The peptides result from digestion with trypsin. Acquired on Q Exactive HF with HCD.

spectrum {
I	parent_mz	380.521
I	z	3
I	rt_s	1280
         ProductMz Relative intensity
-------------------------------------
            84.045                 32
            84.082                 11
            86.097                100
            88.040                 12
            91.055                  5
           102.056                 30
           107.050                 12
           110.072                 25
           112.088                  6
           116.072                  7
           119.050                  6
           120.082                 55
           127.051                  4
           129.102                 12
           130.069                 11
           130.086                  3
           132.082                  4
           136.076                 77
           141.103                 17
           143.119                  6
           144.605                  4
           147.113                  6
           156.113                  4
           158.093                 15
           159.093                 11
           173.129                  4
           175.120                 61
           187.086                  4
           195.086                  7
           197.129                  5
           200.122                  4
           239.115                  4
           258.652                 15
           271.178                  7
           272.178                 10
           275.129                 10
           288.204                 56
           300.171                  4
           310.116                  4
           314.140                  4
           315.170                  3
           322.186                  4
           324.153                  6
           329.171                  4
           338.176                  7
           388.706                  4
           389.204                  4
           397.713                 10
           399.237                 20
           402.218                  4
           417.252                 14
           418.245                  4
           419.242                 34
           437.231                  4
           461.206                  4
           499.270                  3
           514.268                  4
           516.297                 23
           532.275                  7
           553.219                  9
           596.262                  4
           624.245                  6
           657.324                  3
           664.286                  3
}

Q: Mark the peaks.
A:
175.120 y1 +R
322.186 y2 +F
419.242 y3 +P
516.297 y4 +P
258.652 y4^2
195.086 b2 +GH
310.116 b3 +D
553.219 b5 +WG
624.245 b6 +A
158.093 y1-NH3
402.218 y3-NH3
499.270 y4-NH3
596.262 a6
88.040 Imm-D
110.072 Imm-H
112.088 Imm-R-NH3
120.082 Imm-F
159.093 Imm-W

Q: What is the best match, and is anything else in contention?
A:
* GHDWGAPPFR (secure)

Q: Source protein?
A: Sushi domain-containing protein 2 (SUSD2, Q9UGT4), residues 389 to 398.

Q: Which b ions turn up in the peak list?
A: b2, b3, b5 and b6.

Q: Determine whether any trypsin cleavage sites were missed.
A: It has none.

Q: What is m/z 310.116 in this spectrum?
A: Ion b3 is the peak at m/z 310.116: the first 3 residues (GHD), charge 1+.